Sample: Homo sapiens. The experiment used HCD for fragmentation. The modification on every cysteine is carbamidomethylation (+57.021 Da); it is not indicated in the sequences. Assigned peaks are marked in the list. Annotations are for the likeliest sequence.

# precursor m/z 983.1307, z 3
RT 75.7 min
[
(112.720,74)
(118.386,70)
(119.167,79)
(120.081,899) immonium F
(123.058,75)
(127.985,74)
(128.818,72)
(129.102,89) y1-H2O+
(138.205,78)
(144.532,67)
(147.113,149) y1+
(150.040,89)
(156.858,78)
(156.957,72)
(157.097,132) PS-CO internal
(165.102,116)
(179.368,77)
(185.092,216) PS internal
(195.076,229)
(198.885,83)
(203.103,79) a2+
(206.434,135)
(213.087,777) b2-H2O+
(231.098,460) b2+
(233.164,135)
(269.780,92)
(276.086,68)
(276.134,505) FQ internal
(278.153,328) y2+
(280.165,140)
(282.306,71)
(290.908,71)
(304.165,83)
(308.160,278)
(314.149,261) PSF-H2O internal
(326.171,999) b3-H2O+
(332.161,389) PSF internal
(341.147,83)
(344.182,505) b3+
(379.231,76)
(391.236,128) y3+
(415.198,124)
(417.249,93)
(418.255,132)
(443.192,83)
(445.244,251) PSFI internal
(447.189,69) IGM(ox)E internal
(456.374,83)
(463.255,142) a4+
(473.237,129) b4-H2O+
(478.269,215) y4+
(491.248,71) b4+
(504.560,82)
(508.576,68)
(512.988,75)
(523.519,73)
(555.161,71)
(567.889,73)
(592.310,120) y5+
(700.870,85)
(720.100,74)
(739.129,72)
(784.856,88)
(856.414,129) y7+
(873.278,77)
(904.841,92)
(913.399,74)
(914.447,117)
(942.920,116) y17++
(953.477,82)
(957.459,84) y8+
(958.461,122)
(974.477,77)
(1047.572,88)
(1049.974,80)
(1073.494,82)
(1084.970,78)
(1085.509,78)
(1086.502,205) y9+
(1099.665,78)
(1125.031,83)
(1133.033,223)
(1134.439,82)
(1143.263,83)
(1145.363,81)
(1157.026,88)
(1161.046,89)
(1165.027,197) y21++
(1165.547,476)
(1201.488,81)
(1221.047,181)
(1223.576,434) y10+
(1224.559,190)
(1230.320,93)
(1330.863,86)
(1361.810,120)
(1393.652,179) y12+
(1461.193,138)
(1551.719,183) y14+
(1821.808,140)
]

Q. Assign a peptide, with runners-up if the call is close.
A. ETLFQPSFIGM(ox)ESAGIHETTYNSIMK [99%]

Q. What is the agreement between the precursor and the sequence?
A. Using the theoretical m/z of 983.1333, one obtains an error of -2.6 ppm.

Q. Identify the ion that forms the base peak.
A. The identity of the m/z 326.171 peak is b3-H2O+: the first 3 residues (ETL), charge 1+ after loss of water.